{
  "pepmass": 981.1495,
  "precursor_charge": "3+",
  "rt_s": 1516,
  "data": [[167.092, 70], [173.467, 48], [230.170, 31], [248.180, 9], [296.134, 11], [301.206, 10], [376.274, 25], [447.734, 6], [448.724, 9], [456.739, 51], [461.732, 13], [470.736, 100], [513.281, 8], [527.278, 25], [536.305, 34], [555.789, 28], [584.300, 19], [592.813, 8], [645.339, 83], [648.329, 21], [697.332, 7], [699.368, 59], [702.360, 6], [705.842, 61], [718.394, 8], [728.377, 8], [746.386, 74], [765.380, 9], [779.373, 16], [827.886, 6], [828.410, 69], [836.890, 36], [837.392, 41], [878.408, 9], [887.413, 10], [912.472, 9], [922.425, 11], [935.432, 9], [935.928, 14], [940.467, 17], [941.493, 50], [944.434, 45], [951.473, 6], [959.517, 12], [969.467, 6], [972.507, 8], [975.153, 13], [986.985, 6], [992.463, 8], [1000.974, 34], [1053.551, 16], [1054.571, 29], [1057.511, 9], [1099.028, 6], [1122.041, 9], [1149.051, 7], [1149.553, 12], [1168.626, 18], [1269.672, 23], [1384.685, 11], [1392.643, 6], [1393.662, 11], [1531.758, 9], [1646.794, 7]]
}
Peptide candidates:
1) [TMT6plex]-ATAGDTH[Carbamidomethyl]LGGQDFDTNLLEYC[Carbamidomethyl]K[TMT6plex] (fairly high)
Theoretical neutral mass: 2940.4329 Da
Intensity explained: 80%
Cleavages seen: 18 of 21
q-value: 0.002
Taxon: Chaetomium thermophilum
Observed mass: 2940.427 Da
Stretches of unproven order: T2-D5
Fragment ions:
- 230.17: cleaved tag
- 296.13: internal TH[Carbamidomethyl]
- 301.21: b1
- 376.27: y1
- 461.73: b7-H2O++
- 470.74: b7++
- 527.28: b8++
- 536.31: y2
- 555.79: b9++
- 584.30: b10++
- 645.34: b5
- 648.33: b11++
- 697.33: b12-NH3++
- 699.37: y3
- 705.84: b12++
- 718.39: a6
- 728.38: b6-H2O
- 746.39: b6
- 779.37: b13++
- 827.89: b14-H2O++
- 828.41: y4
- 836.89: b14++
- 837.39: b14++ 13C
- 878.41: b15-H2O++
- 887.41: b15++
- 912.47: a7
- 935.43: b16-H2O++
- 935.93: b16-NH3++
- 940.47: b7
- 941.49: y5
- 944.43: b16++
- 975.15: parent-H2O+++
- 992.46: b17-NH3++
- 1000.97: b17++
- 1053.55: b8
- 1054.57: y6
- 1057.51: b18++
- 1122.04: b19++
- 1149.05: y17++
- 1149.55: y17++ 13C
- 1168.63: y7
- 1269.67: y8
- 1384.69: y9
- 1393.66: b12-NH3
- 1531.76: y10
- 1646.79: y11

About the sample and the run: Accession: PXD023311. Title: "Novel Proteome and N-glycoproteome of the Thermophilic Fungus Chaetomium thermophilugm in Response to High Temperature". The analysed material came from Thermochaetoides thermophila. The study asks how the thermophilic fungus Chaetomium thermophilum adapts to high temperature. Mycelia grown for 3 days at the minimum, optimum and maximum growth temperatures (30, 50 and 55 °C) were compared by TMT-labelled quantitative proteomics and HILIC-enriched N-glycoproteomics. Recorded for this sample: strain: CGMCC 3.17990; material: mycelium; medium: CCM medium; time: 3 days growth; temperature: 30, 50 and 55 °C mixed in one TMT set; fraction: 11. The proteins underwent trypsin digestion. Instrument: Q Exactive Plus, HCD.